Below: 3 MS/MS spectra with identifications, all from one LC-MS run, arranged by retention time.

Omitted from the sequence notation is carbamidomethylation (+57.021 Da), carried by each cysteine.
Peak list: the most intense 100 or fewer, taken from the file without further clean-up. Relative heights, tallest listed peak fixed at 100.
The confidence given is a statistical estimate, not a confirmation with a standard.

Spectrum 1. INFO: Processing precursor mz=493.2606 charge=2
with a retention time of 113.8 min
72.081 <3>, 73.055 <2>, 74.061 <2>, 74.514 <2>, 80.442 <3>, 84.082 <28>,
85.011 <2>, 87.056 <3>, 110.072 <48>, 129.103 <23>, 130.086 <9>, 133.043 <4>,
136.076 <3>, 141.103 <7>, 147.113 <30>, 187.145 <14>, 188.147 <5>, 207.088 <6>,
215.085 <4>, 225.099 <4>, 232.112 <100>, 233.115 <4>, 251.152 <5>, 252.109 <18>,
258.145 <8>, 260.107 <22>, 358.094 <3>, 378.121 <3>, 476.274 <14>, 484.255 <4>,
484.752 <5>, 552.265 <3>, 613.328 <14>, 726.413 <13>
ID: CVIHSLEK
Posterior probability: 0.98
Modified residues: only the fixed ones | Elemental formula: C42H72N12O13S | Measured neutral mass: 984.507 Da
Annotated peaks:
232.112  a2
110.072  immonium H
147.113  y1
84.082  immonium K-NH3
129.103  y1-H2O
260.107  b2
476.274  y4
613.328  y5
726.413  y6
130.086  y1-NH3
258.145  y2-H2O
207.088  internal HS-H2O
484.752  p-NH3^2
251.152  internal IH
233.115  a2 M+1
133.043  a1
484.255  p-H2O^2
225.099  internal HS
72.081  immonium V

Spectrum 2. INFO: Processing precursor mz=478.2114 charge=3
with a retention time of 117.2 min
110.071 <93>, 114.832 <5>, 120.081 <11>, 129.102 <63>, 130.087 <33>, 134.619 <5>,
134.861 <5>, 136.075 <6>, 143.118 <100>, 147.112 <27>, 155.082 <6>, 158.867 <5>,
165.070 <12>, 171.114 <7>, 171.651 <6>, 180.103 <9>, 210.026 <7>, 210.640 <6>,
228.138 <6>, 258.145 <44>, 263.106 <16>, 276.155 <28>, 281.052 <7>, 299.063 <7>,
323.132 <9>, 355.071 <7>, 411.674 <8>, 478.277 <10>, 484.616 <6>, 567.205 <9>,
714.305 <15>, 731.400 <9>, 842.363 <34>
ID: GLM(+15.99)CIGAHADDEK
Posterior probability: 0.90
Modified residues: oxidation on M3 | Elemental formula: C57H93N17O22S2 | Measured neutral mass: 1431.612 Da
Annotated peaks:
143.118  a2
110.071  immonium H
129.102  y1-H2O
258.145  y2-H2O
842.363  y8
130.087  y1-NH3
276.155  y2
147.112  y1
714.305  y6
171.114  b2

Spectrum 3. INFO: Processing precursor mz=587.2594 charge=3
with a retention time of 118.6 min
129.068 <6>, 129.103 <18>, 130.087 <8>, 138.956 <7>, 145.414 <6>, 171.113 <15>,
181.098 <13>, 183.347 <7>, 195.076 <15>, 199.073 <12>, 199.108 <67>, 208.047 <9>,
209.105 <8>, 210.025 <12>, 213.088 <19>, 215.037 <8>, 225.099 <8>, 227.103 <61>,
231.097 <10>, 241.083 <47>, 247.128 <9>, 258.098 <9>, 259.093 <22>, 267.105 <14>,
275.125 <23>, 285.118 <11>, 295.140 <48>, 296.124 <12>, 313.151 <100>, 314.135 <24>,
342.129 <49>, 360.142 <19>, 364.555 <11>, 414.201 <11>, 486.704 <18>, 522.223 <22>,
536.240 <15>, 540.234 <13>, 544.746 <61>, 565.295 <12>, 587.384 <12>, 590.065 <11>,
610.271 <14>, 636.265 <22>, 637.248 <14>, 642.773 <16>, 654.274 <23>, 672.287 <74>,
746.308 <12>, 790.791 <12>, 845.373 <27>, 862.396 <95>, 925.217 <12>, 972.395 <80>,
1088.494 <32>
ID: EETPTNPESNKGDENV
Posterior probability: 0.90
Modified residues: none | Elemental formula: C70H110N20O33 | Measured neutral mass: 1758.756 Da
Annotated peaks:
313.151  internal PTN
862.396  y8
672.287  b6
544.746  y10^2
342.129  b3-H2O
295.140  internal PTN-H2O
241.083  b2-H2O
1088.494  y10
845.373  y8-NH3
314.135  internal PES
654.274  b6-H2O
259.093  b2
360.142  b3
536.240  y10-NH3^2
540.234  b5-H2O
296.124  internal PES-H2O
414.201  internal TPTN
231.097  a2

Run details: Recorded for this sample: organism: Helicobacter pylori. Proteins were subjected to digestion with trypsin.